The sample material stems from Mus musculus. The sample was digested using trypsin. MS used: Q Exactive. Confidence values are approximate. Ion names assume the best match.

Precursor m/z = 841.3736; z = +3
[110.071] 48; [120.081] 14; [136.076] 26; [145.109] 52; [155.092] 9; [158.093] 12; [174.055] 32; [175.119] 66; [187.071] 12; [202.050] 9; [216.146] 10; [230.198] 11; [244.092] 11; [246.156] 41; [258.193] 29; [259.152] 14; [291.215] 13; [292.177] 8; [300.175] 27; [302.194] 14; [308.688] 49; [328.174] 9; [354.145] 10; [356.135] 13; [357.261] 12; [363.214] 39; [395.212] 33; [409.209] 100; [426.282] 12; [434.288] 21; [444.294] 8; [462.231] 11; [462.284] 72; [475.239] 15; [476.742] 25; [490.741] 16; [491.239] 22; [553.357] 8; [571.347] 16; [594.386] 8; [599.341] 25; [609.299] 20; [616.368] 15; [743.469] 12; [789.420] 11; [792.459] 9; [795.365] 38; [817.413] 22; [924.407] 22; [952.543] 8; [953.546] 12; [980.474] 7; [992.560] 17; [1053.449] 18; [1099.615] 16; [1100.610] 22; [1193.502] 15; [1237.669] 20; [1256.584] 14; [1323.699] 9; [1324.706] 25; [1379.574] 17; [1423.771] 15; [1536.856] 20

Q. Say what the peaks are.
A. 175.119 y1 +R, 246.156 y2 +A, 462.231 y4 +SE, 609.299 y5 +F, 795.365 y7 +GE, 924.407 y8 +E, 1053.449 y9 +E, 216.146 b1 +(itraq4)-A, 363.214 b2 +F, 462.284 b3 +V, 599.341 b4 +H, 300.175 b4 2+, 817.413 b5 +W(diox), 409.209 b5 2+, 980.474 b6 +Y, 490.741 b6 2+, 158.093 y1-NH3, 1193.502 y11-CH4SO, 1379.574 y13-CH4SO, 434.288 a3, 571.347 a4, 789.420 a5, 187.071 internal GE, 244.092 internal GEG, 356.135 internal HW(diox), 110.071 immonium H, 120.081 immonium F, 136.076 immonium Y, 145.109 tag ion

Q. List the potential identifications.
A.
  (itraq4)-AFVHW(diox)YVGEGM(ox)EEGEFSEAR [high, 90%]

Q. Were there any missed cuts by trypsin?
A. None were missed.

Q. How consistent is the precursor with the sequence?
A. The expected m/z is 841.3732, making the error +0.5 ppm.